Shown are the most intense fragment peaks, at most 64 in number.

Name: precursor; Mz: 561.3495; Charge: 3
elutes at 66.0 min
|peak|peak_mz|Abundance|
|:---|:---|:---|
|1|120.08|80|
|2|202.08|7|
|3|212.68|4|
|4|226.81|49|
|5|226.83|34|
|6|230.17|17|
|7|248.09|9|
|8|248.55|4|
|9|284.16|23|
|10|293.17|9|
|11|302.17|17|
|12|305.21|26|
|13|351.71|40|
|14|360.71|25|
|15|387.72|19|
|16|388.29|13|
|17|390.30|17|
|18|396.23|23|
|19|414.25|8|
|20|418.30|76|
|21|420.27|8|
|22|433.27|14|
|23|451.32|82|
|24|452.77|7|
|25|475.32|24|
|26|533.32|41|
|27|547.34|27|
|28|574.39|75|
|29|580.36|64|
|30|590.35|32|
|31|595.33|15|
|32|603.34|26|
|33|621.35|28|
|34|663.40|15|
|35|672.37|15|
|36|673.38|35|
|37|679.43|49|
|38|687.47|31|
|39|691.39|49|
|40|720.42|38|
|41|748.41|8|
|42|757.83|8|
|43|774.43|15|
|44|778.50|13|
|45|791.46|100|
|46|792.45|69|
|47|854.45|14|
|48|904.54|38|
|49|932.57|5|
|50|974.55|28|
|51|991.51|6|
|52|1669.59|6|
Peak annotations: tag ion (305.21); b(1) (433.27); y(1) (451.32); y(2) (580.36); b(3)-H2O (603.34); b(3) (621.35); y(3) (679.43); b(4) (720.42); b(5)-NH3 (774.43); y(4) (778.50); b(5) (791.46); b(6) (904.54)
Proposed sequence: [TMTpro]-QSTVALVVEK[TMTpro]
Confidence: 99%
Modified residues: a TMTpro tag on the N-terminus and a TMTpro tag on K10; Molecular formula: C63[13C]14H134N14[15N]4O22; Precursor mass error: -0.3 ppm; Cleavages seen: 8 of 9; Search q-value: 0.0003; Protein match: ATP synthase subunit alpha (atpA, Q6MGM5); Measured neutral mass: 1681.027 Da

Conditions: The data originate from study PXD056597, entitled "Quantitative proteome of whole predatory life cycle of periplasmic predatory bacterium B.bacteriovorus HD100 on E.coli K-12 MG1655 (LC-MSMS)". Sample organism: Bdellovibrio bacteriovorus HD100. Recorded for this sample: strain: HD100 and K-12 MG1655; material: cell pellet; genotype: wild type; medium: Ca/HEPES buffer. Enzyme: trypsin. MS/MS acquired on Orbitrap Fusion Lumos.